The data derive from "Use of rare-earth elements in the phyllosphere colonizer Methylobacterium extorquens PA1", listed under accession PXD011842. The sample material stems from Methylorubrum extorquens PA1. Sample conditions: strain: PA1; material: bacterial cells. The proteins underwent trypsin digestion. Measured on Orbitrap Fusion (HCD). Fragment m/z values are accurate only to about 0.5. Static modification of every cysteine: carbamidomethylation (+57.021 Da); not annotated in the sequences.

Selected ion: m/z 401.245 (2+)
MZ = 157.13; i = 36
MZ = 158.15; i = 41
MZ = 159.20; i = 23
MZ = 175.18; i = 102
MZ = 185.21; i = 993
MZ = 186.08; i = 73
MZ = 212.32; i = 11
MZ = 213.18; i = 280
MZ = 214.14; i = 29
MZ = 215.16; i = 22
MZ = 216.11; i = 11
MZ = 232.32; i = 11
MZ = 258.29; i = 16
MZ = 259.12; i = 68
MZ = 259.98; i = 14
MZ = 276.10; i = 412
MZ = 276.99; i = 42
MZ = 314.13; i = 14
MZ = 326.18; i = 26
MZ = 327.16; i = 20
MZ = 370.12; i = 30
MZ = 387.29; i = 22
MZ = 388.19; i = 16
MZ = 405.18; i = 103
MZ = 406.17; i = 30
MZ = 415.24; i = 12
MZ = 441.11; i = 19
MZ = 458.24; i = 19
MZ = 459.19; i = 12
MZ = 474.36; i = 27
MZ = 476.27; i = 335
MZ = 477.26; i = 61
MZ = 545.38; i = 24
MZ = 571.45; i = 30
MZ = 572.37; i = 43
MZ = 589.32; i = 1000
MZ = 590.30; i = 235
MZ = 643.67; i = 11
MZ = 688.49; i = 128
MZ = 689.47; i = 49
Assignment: IVIAETR 99%
Modifications: none
Calculated monoisotopic mass: 800.4756 Da
Share of listed intensity explained: 90%
Neutral mass: 800.475 Da
Fragment assignments: y1-18 at 157.13; y1-17 at 158.15; y1 at 175.18; a2 at 185.21; b2 at 213.18; y2-17 at 259.12; y2 at 276.10; b3 at 326.18; y3-18 at 387.29; y3 at 405.18; y3 M+1 at 406.17; y4 at 476.27; y4 M+1 at 477.26; y5-18 at 571.45; y5-17 at 572.37; y5 at 589.32; y5 M+1 at 590.30; y6 at 688.49; y6 M+1 at 689.47